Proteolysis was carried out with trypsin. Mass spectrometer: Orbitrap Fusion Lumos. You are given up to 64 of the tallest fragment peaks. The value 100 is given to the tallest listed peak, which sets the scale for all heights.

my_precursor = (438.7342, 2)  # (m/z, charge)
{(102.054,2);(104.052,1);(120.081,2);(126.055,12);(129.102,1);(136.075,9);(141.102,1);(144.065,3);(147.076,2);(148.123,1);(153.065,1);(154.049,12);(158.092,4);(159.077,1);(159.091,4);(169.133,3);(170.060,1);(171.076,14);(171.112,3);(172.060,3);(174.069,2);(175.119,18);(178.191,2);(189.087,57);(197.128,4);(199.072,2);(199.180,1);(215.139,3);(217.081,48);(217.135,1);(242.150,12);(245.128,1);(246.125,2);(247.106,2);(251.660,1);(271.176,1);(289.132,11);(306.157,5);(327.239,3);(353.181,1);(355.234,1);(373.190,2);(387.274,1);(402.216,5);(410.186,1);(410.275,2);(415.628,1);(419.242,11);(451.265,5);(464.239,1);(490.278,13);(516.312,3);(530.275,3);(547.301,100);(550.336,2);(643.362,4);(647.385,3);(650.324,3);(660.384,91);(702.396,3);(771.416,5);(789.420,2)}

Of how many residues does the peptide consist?
Number of residues: 8.

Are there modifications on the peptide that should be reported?
No, nothing to report.

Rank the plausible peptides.
SELGALMR (confidence 0.99)

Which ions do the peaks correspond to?
102.05 [immonium E]; 104.05 [immonium M]; 158.09 [y1-NH3]; 171.11 [int. LG]; 175.12 [y1]; 189.09 [a2]; 199.07 [b2-H2O]; 217.08 [b2]; 242.15 [int. LGA]; 289.13 [y2-NH3]; 306.16 [y2]; 355.23 [int. LGAL]; 373.19 [int. GALM]; 402.22 [y3-NH3]; 419.24 [y3]; 490.28 [y4]; 530.28 [y5-NH3]; 547.30 [y5]; 643.36 [y6-NH3]; 660.38 [y6]; 771.42 [y7-H2O]; 789.42 [y7]